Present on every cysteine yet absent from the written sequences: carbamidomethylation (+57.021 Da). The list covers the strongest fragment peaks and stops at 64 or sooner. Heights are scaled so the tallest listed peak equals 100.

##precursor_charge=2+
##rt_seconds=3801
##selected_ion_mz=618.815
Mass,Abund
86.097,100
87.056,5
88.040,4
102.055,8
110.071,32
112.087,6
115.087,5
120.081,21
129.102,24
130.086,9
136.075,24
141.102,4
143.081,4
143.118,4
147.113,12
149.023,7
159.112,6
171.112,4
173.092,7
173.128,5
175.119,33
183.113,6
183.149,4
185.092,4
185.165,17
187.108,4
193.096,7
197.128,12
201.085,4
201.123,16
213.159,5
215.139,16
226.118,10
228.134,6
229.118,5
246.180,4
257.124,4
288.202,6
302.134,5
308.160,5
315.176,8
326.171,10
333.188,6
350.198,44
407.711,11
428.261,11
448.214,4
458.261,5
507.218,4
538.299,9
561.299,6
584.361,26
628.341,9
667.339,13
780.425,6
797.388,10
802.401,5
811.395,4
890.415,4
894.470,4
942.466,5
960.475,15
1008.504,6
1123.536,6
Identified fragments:
86.097 → imm(L/I)
87.056 → imm(N)
88.040 → imm(D)
102.055 → imm(E)
112.087 → imm(R-NH3)
136.075 → imm(Y)
175.119 → y1
201.123 → a2
229.118 → b2
538.299 → y4
667.339 → y5
780.425 → y6
894.470 → y7
1008.504 → y8
1123.536 → y9
Candidates, best first:
1) IDNNLETVYR: high, 99%
Chemical formula: C53H85N15O19
Bonds covered: 7 of 9
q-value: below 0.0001
Source protein: Putative cytosolic purine 5-nucleotidase (A0A3Q0KP95)
Residues: 382-391

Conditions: The sample was taken from Schistosoma mansoni. The protease here was trypsin.